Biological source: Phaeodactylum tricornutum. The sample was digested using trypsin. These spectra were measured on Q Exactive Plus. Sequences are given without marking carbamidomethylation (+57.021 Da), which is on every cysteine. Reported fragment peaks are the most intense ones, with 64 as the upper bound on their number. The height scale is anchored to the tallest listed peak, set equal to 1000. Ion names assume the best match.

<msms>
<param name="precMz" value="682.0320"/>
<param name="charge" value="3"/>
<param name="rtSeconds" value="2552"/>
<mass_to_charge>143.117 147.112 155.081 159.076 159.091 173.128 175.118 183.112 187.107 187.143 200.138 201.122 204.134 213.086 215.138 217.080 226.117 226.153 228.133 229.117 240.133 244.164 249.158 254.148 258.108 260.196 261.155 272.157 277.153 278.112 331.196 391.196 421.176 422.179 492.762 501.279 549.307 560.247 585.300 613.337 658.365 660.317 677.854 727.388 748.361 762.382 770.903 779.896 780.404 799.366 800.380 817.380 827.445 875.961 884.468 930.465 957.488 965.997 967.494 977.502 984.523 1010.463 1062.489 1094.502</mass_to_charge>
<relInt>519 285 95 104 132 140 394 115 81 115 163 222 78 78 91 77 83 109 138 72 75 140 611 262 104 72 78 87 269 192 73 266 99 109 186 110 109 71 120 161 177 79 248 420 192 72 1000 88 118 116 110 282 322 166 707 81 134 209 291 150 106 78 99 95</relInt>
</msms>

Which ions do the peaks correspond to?
175.118 [y1 +R] | 501.279 [y4 +PTQ] | 984.523 [y8] | 492.762 [y8 2+] | 549.307 [y9 2+ +I] | 613.337 [y10 2+ +Q] | 677.854 [y11 2+ +E] | 727.388 [y12 2+ +V] | 770.903 [y13 2+ +S] | 827.445 [y14 2+ +L] | 884.468 [y15 2+ +N] | 965.997 [y16 2+ +Y] | 277.153 [b2 +IY] | 391.196 [b3 +N] | 967.494 [y8-NH3] | 875.961 [y15-NH3 2+] | 957.488 [y16-NH3 2+] | 249.158 [a2] | 173.128 [internal LS-CO] | 183.112 [internal LS-H2O] | 187.107 [internal SV] | 200.138 [internal NL-CO] | 201.122 [internal LS] | 228.133 [internal NL] | 229.117 [internal VE] | 258.108 [internal EQ] | 278.112 [internal YN]

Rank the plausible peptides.
IYNLSVEQIPTERPTQR (prob. 99%)

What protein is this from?
Protein translocase subunit SecA (secA, A0T0G5), residues 379 to 395.

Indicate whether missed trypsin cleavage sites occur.
Zero missed sites.

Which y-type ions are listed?
y1, y4, y8, y9, y10, y11, y12, y13, y14, y15 and y16.